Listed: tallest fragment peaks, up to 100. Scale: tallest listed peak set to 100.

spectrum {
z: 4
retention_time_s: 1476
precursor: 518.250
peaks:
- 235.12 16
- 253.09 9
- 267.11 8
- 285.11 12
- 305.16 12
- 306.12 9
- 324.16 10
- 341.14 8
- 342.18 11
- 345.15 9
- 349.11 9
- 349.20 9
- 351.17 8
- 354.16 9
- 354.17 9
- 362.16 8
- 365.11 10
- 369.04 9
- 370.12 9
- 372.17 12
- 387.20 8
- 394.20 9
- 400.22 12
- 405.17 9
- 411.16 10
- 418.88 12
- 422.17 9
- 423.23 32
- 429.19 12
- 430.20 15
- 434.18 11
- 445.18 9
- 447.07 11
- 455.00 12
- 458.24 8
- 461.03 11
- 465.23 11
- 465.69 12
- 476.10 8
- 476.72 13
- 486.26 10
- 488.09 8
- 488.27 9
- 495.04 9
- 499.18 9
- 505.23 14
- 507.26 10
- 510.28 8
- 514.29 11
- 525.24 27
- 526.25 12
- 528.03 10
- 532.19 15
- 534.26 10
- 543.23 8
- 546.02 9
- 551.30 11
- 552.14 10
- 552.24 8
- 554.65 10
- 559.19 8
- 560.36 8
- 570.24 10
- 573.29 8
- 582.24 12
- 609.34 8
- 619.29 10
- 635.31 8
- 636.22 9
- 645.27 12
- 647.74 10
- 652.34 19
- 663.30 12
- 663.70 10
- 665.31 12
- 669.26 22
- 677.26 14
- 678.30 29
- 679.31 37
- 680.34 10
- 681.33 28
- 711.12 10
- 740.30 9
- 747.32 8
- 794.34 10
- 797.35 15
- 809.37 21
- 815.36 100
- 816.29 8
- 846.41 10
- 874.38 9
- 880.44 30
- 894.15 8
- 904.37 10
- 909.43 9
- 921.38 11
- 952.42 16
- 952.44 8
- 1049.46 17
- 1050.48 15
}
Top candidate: KFFQEEVIPHHSEWEK
Confidence in the match: firm
PTMs: none; Elemental formula: C97H136N24O27; Calculated monoisotopic mass: 2069.0007 Da; Explained intensity: 28%; Bonds covered: 8 of 15; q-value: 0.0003; Observed mass: 2068.971 Da
Labelled peaks: y6 (815.36), b3 (423.23), y5 (678.30), y8^2+ (525.24), b6 (809.37), a5 (652.34), y8 (1049.46), y7 (952.42), y6-H2O (797.35), y7^2+ (476.72), int. PHH (372.17), b5-NH3 (663.30), b4 (551.30), b4-NH3 (534.26), b5 (680.34), int. FFQE (552.24), int. HHS (362.16)

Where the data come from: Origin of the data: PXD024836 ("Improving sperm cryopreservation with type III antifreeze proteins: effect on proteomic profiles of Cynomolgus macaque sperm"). Recorded for this sample: organism: Macaca fascicularis; material: sperm. The proteins had been digested by trypsin. Tandem mass spectra were obtained on timsTOF Pro.